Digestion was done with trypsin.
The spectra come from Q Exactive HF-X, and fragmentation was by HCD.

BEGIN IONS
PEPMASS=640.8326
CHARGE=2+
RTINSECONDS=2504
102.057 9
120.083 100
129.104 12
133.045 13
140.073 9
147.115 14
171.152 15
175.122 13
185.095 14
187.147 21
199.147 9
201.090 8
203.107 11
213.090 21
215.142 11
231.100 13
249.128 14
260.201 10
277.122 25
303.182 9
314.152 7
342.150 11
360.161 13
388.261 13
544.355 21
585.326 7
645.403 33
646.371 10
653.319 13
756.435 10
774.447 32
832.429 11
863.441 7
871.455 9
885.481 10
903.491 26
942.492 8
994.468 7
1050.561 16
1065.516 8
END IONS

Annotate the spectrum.
y1 (147.115) | y2 (260.201) | y3 (388.261) | y5 (544.355) | y6 (645.403) | y7 (774.447) | y8 (903.491) | y9 (1050.561) | b2 (231.100) | y1-H2O (129.104) | y7-H2O (756.435) | y8-H2O (885.481) | b2-H2O (213.090) | b3-H2O (360.161) | a1 (102.057) | a2 (203.107) | int TF (249.128) | int FE (277.122) | immonium F (120.083)

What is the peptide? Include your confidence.
#1 ETFEETGVQLK (99%)

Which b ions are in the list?
b2.